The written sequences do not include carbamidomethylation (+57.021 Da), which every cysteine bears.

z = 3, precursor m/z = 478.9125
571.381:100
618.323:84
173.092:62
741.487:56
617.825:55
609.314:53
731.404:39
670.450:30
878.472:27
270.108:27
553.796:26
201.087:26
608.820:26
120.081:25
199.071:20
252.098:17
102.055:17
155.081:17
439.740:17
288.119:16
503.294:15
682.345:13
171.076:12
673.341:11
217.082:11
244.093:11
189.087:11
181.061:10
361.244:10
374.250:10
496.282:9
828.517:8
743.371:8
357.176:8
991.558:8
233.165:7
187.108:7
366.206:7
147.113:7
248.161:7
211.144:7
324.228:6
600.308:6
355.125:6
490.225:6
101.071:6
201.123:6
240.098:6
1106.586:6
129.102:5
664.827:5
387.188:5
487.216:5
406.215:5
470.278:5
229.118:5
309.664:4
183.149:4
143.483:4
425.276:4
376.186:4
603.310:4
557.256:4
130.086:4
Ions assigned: none
Putative IDs: no reliable match
Neutral mass: 1433.716 Da

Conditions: Protease for the digest: trypsin. These spectra were measured on Orbitrap Ascend.